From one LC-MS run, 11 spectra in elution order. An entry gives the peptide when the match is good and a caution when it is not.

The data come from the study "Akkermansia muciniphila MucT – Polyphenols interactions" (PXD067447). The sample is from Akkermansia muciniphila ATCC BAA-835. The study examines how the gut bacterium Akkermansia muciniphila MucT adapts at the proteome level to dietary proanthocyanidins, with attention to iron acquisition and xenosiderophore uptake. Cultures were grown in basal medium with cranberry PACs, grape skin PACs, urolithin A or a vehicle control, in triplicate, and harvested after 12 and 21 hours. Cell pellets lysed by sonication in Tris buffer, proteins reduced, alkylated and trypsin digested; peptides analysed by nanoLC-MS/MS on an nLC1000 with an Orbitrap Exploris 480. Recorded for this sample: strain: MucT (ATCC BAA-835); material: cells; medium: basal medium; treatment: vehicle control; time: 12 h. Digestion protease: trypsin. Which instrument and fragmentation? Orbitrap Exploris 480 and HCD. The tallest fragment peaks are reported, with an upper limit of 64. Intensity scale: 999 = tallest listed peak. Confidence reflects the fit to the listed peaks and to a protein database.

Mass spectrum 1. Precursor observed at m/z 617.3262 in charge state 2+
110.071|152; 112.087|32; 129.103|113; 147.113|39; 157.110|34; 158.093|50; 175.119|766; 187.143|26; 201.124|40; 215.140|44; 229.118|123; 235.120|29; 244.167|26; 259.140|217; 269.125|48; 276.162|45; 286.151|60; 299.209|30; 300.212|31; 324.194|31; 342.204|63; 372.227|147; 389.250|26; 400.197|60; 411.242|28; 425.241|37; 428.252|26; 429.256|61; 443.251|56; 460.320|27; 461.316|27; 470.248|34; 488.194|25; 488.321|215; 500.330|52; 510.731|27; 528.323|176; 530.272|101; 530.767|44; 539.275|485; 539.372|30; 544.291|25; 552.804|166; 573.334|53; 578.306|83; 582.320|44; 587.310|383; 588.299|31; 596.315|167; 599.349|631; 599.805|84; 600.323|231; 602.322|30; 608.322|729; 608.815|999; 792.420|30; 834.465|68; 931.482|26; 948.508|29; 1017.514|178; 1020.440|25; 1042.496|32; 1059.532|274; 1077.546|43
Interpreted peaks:
175.119,y1 +R
834.465,y7
948.508,y8 +N
552.804,y9 2+ +R
286.151,b2 +ER
400.197,b3 +N
596.315,b5 +PV
1059.532,b9
530.272,b9 2+
157.110,y1-H2O
158.093,y1-NH3
931.482,y8-NH3
544.291,y9-NH3 2+
269.125,b2-NH3
578.306,b5-H2O
1042.496,b9-NH3
608.322,parent-H2O 2+
608.815,parent-NH3 2+
112.087,imm. R-NH3
Candidate: ERNPVGSYRR
Match confidence: 98%
Modified residues: none
Theoretical neutral mass: 1232.6374 Da
Explained intensity: 47%
Bond coverage: 5 of 9
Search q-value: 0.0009
Observed mass: 1232.638 Da

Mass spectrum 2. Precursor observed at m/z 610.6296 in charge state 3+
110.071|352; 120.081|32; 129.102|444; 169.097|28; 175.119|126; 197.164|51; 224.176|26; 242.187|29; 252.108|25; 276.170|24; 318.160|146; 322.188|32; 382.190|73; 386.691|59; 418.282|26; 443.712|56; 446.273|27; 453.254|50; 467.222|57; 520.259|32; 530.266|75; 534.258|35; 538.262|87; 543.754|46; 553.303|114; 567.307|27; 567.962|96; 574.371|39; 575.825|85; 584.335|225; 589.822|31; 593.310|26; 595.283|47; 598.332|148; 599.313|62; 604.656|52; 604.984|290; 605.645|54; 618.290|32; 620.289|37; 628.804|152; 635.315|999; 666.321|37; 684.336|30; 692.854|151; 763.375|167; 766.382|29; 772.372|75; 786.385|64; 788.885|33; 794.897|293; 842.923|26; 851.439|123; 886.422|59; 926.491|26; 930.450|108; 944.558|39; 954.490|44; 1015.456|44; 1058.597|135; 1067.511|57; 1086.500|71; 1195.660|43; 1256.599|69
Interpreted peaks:
175.119,y1 +R
595.283,y5
666.321,y6 +A
763.375,y7 +P
382.190,y7 2+
930.450,b8
1067.511,b9 +H
534.258,b9 2+
618.290,b11 2+ +PA
110.071,imm. H
120.081,imm. F
Candidate: TQIRDVCNHPAFEGSR
Match confidence: 90%
Modified residues: none
Theoretical neutral mass: 1828.8639 Da
Explained intensity: 17%
Bond coverage: 5 of 15
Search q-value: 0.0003
Observed mass: 1828.867 Da

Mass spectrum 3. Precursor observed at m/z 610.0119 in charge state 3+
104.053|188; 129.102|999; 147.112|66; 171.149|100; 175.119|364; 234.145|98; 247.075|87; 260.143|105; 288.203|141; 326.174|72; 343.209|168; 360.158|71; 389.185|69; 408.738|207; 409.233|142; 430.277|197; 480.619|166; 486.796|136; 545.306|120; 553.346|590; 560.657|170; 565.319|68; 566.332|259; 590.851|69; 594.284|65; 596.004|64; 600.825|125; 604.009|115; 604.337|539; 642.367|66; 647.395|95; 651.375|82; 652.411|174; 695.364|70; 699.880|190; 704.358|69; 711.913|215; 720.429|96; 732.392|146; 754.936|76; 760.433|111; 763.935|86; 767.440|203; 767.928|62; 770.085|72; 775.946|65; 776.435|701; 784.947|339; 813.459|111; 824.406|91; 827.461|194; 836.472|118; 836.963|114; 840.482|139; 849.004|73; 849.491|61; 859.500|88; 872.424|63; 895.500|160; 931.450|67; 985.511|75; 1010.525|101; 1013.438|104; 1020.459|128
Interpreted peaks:
175.119,y1 +R
430.277,y4 +ALA
545.306,y5 +D
720.429,y12 2+
480.619,y12 3+
784.947,y13 2+ +E
566.332,y14 3+ +K
260.143,b2 +MK
389.185,b3 +E
642.367,b10 2+
699.880,b11 2+ +D
827.461,b14 2+ +ALA
590.851,y10-NH3 2+
647.395,y11-NH3 2+
711.913,y12-NH3 2+
775.946,y13-H2O 2+
776.435,y13-NH3 2+
840.482,y14-NH3 2+
604.009,parent-H2O 3+
604.337,parent-NH3 3+
104.053,imm. M
Candidate: MKEEIVRIQRDALAR
Match confidence: 90%
Modified residues: none
Theoretical neutral mass: 1827.0149 Da
Explained intensity: 42%
Bond coverage: 6 of 14
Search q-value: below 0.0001
Observed mass: 1827.014 Da

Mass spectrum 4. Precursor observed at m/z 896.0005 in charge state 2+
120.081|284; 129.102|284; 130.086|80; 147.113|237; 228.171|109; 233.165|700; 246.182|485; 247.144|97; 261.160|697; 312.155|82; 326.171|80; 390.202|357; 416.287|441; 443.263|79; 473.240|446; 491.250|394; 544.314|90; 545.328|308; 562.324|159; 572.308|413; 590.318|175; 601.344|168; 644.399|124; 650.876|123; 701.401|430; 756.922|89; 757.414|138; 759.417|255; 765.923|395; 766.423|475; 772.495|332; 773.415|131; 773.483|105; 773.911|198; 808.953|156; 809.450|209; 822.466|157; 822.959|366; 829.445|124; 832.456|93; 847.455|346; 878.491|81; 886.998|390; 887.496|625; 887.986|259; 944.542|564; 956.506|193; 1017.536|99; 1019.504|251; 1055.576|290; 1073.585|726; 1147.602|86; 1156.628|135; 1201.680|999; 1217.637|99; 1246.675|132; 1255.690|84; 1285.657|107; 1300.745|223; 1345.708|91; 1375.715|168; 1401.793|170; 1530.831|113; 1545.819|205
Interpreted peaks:
147.113,y1 +K
246.182,y2 +V
416.287,y4 +GI
545.328,y5 +E
644.399,y6 +V
772.495,y7 +K
944.542,y9 +GD
1073.585,y10 +E
1201.680,y11 +K
601.344,y11 2+
1300.745,y12 +V
650.876,y12 2+
1401.793,y13 +T
701.401,y13 2+
1530.831,y14 +E
765.923,y14 2+
822.466,y15 2+ +L
261.160,b2 +FL
390.202,b3 +E
491.250,b4 +T
590.318,b5 +V
847.455,b7 +KE
1019.504,b9 +GD
1147.602,b10 +K
1246.675,b11 +V
1375.715,b12 +E
1545.819,b14 +GI
773.415,b14 2+
129.102,y1-H2O
130.086,y1-NH3
228.171,y2-H2O
1055.576,y10-H2O
756.922,y14-H2O 2+
757.414,y14-NH3 2+
473.240,b4-H2O
572.308,b5-H2O
829.445,b7-H2O
233.165,a2
562.324,a5
886.998,parent-H2O 2+
120.081,imm. F
766.423,y14 2+ 13C
773.911,b14 2+ 13C
887.496,parent-H2O 2+ 13C
Candidate: FLETVKEGDKVEGIVK
Match confidence: 50%
Also possible: FLETVKEGDKVEGLVK, 50%
I/L variants: identical fragment masses.
Observed mass: 1789.986 Da

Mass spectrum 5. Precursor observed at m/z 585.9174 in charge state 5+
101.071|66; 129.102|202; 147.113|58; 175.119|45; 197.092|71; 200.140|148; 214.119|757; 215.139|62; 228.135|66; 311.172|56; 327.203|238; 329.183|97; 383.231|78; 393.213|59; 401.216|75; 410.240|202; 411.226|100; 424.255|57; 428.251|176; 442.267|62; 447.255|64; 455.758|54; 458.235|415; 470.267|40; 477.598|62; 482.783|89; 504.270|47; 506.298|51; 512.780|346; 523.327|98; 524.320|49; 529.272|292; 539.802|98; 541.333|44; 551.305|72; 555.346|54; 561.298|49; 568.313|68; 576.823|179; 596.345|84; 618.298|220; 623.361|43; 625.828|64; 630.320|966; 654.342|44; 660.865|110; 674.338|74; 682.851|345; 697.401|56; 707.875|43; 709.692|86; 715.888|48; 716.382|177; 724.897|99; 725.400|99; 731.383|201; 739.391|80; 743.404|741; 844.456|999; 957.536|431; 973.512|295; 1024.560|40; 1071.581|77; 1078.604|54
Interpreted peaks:
147.113,y1 +K
447.255,y4 +SNV
697.401,y6 +HI
482.783,y9 2+ +GPI
1078.604,y10 +N
539.802,y10 2+
596.345,y11 2+ +I
660.865,y12 2+ +E
724.897,y13 2+ +Q
200.140,b2 +KA
327.203,b6 2+
455.758,b8 2+ +EQ
1024.560,b9 +N
512.780,b9 2+
561.298,b10 2+ +P
625.828,b11 2+ +E
654.342,b12 2+ +G
682.851,b13 2+ +G
739.391,b14 2+ +I
129.102,y1-H2O
715.888,y13-H2O 2+
716.382,y13-NH3 2+
504.270,b9-NH3 2+
674.338,b13-NH3 2+
228.135,internal GGI
101.071,imm. Q
725.400,y13 2+ 13C
Candidate: KAVRPTEQNPEGGIQEINGPIHISNVK
Match confidence: 99%
Modified residues: none
Theoretical neutral mass: 2924.5468 Da
Explained intensity: 28%
Bond coverage: 16 of 26
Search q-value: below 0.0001
Observed mass: 2924.551 Da
Likely co-fragmented peptide: VNLTITAGPER (2+, m/z 585.83): y1 175.119, b2 214.119, y3 401.216, b4 428.251, y4 458.235, y5 529.272, b5 541.333, y6 630.320, y7 743.404, y8 844.456, y9 957.536, y10 1071.581

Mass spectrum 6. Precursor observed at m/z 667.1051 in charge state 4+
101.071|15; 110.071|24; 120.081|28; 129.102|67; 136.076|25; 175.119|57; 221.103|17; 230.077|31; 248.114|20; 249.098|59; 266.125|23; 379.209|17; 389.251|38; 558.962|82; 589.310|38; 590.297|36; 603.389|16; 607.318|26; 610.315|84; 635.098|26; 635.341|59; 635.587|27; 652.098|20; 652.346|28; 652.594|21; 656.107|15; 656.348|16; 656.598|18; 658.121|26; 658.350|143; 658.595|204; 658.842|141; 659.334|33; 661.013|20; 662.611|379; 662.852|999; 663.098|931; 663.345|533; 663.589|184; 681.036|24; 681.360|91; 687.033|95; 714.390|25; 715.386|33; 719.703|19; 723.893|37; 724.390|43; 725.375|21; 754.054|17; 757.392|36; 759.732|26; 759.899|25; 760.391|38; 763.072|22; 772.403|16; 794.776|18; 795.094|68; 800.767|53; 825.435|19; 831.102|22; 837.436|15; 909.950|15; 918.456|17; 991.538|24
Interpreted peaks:
175.119,y1 +R
389.251,y3 +TL
610.315,y11 2+
759.899,y14 2+ +ALD
558.962,y15 3+ +R
687.033,y18 3+ +LRD
725.375,y19 3+ +D
763.072,y20 3+ +L
800.767,y21 3+ +L
266.125,b2 +QH
379.209,b3 +L
607.318,b5 +LD
991.538,b8 +LRD
723.893,b12 2+
918.456,b16 2+
759.732,b20 3+
831.102,b22 3+ +TL
714.390,y6-NH3
248.114,b2-H2O
249.098,b2-NH3
589.310,b5-H2O
590.297,b5-NH3
715.386,b12-NH3 2+
772.403,b13-NH3 2+
837.436,b14-H2O 2+
909.950,b16-NH3 2+
101.071,a1
662.611,parent-H2O 4+
662.852,parent-NH3 4+
230.077,internal DN
110.071,imm. H
663.098,parent-NH3 4+ 13C
663.345,parent-NH3 4+ 13C2
724.390,b12 2+ 13C
Candidate: QHLLDLRDRALDNMSGVARDTLR
Match confidence: 90%
Modified residues: none
Theoretical neutral mass: 2664.3878 Da
Explained intensity: 73%
Bond coverage: 10 of 22
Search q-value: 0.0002
Observed mass: 2664.391 Da

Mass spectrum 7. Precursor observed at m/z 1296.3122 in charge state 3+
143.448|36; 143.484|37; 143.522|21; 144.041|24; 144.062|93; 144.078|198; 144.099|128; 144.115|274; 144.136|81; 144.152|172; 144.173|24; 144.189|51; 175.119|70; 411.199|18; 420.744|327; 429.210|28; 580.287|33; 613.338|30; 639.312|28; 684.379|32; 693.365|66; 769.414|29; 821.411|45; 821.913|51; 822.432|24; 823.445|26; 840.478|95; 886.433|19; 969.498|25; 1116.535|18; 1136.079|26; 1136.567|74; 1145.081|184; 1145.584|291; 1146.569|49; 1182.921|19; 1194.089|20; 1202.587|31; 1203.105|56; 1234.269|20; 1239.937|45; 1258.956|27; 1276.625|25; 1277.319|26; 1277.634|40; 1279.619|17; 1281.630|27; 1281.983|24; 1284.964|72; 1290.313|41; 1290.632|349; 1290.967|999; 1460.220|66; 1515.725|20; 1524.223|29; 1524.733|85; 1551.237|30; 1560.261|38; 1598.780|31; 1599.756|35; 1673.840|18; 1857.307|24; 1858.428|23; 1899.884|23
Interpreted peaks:
175.119,y1 +R
613.338,y5
684.379,y6 +A
840.478,y7 +R
420.744,y7 2+
821.411,y13 2+
1145.081,y18 2+
1202.587,y19 2+ +D
429.210,b5
769.414,b8 +INL
969.498,b10 +AE
1598.780,b16
1524.223,b27 2+
1136.079,y18-H2O 2+
1194.089,y19-NH3 2+
1551.237,y26-NH3 2+
411.199,b5-H2O
639.312,b7-NH3
1136.567,b12-H2O
1290.313,parent-H2O 3+
1290.632,parent-NH3 3+
821.913,y13 2+ 13C
1145.584,y18 2+ 13C
1290.967,parent-NH3 3+ 13C
1524.733,b27 2+ 13C
Candidate: IGGNSINLAEANSLEDFKSRENVYFYDRAPNLNR
Match confidence: 90%
Modified residues: none
Theoretical neutral mass: 3885.9034 Da
Explained intensity: 60%
Bond coverage: 10 of 33
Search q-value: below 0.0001
Observed mass: 3885.915 Da

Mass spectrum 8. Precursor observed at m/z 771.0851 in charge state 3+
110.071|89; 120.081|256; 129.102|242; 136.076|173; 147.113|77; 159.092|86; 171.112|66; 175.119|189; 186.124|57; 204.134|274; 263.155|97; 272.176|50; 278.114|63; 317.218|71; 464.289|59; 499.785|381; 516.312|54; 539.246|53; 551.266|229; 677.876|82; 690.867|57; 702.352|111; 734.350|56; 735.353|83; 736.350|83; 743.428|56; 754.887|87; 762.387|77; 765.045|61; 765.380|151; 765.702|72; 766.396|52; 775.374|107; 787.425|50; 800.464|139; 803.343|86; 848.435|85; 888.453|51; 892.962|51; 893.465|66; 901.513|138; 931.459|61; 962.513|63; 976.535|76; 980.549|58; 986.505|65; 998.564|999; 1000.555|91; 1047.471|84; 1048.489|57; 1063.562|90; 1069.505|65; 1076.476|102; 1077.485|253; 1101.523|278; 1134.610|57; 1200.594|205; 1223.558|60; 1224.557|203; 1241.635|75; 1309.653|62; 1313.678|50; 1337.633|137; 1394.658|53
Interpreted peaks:
175.119,y1 +R
516.312,y4 +LID
800.464,y7 +GNL
901.513,y8 +T
998.564,y9 +P
499.785,y9 2+
171.112,b2 +LG
986.505,b9
1101.523,b10 +D
551.266,b10 2+
1200.594,b11 +V
1313.678,b12 +I
980.549,y9-H2O
Candidate: LGDNVKMEVDVIPTGNLLIDR
Match confidence: 99%
Modified residues: none
Theoretical neutral mass: 2310.2253 Da
Explained intensity: 37%
Bond coverage: 9 of 20
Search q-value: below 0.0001
Observed mass: 2310.233 Da
Likely co-fragmented peptide: GGIREFDWDFIGK (2+, m/z 770.38): y1 147.113, y2 204.134, y3 317.218, y4 464.289, b7 775.374, b9 1076.476

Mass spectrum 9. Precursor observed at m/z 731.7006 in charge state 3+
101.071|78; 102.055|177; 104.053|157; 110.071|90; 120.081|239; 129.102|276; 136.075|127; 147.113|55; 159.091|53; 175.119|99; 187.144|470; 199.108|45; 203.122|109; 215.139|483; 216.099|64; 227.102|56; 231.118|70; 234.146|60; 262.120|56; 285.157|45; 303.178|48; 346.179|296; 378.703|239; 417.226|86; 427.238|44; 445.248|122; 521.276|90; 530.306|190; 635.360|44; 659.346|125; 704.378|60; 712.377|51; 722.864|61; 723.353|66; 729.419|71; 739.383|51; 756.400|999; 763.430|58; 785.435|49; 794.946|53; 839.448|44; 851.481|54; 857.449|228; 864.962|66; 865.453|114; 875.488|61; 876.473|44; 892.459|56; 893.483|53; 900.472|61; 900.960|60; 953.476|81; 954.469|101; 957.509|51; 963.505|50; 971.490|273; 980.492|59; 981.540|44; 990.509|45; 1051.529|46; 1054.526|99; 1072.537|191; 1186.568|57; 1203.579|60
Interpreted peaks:
175.119,y1 +R
303.178,y2 +Q
530.306,y4 +LN
659.346,y5 +E
756.400,y6 +P
378.703,y6 2+
857.449,y7 +T
971.490,y8 +N
1072.537,y9 +T
1203.579,y10 +M
215.139,b2 +TL
346.179,b3 +M
445.248,b4 +V
876.473,b8
990.509,b9 +N
953.476,y8-H2O
954.469,y8-NH3
1054.526,y9-H2O
427.238,b4-H2O
712.377,b7-NH3
187.144,a2
199.108,internal TP
203.122,internal MV-CO
216.099,internal TN
227.102,internal PE
231.118,internal MV
262.120,internal NF
285.157,internal LGN
101.071,imm. Q
102.055,imm. E
104.053,imm. M
120.081,imm. F
Candidate: TLMVLGNFNMTNTPELNQR
Match confidence: 99%
Modified residues: none
Theoretical neutral mass: 2192.0718 Da
Explained intensity: 71%
Bond coverage: 13 of 18
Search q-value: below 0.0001
Observed mass: 2192.080 Da

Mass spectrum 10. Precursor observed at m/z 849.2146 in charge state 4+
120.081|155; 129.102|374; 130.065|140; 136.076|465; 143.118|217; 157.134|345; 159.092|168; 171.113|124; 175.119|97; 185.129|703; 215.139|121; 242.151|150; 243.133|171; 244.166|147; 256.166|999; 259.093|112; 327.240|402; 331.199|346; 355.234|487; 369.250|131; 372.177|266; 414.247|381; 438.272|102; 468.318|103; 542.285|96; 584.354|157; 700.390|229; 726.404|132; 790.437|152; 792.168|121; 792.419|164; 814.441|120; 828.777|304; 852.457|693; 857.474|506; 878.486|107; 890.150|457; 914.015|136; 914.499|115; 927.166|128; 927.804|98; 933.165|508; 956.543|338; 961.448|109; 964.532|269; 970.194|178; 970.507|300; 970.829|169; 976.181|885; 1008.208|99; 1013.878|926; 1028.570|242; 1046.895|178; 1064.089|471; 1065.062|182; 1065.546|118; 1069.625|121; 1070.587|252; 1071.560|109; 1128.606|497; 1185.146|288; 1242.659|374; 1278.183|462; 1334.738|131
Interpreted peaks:
175.119,y1 +R
700.390,y12 2+
814.441,y14 2+ +LD
878.486,y15 2+ +K
914.015,y16 2+ +A
964.532,y17 2+ +T
1028.570,y18 2+ +Q
1064.089,y19 2+ +A
1128.606,y20 2+ +E
1185.146,y21 2+ +L
790.437,y21 3+
1242.659,y22 2+ +D
828.777,y22 3+
1278.183,y23 2+ +A
852.457,y23 3+
1334.738,y24 2+ +I
890.150,y24 3+
933.165,y25 3+ +E
976.181,y26 3+ +E
1013.878,y27 3+ +L
1046.895,y28 3+ +V
1070.587,y29 3+ +A
185.129,b2 +LA
256.166,b3 +A
355.234,b4 +V
468.318,b5 +L
726.404,b7 +EE
970.507,y8-H2O
157.134,a2
327.240,a4
143.118,internal AV-CO
171.113,internal AV
215.139,internal LE-CO
242.151,internal AAV
243.133,internal LE
259.093,internal EE
372.177,internal LEE
Candidate: LAAVLEEIADLEAQTAKLDALRAEAEELKNR
Match confidence: 99%
Modified residues: none
Theoretical neutral mass: 3392.8151 Da
Explained intensity: 70%
Bond coverage: 18 of 30
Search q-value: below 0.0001
Observed mass: 3392.829 Da
Likely co-fragmented peptide: ALALSLAESPECAGYLVGENILSPK (3+, m/z 849.12): y2 244.166, y3 331.199, b4 369.250, y8 857.474, y9 956.543, y10 1069.625

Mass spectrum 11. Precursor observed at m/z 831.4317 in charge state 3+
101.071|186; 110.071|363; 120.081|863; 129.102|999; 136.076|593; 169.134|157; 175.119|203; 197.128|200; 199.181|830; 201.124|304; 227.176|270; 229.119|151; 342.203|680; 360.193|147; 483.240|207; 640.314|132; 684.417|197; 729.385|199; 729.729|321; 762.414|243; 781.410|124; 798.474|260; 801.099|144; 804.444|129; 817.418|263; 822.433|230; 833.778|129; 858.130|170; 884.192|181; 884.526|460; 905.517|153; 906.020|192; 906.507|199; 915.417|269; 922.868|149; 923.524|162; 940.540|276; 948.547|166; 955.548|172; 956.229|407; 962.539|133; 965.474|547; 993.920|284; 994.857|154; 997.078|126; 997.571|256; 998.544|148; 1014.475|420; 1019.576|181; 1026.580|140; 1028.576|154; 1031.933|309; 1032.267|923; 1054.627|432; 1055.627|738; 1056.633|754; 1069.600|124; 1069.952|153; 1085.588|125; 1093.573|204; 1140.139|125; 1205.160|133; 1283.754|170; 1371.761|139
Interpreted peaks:
965.474,y8
483.240,y8 2+
1028.576,b9
129.102,y1-H2O
101.071,imm. Q
136.076,imm. Y
Candidate: TQLKLVECIEQELPAMEQYVK
Match confidence: 60%
Observed mass: 2491.273 Da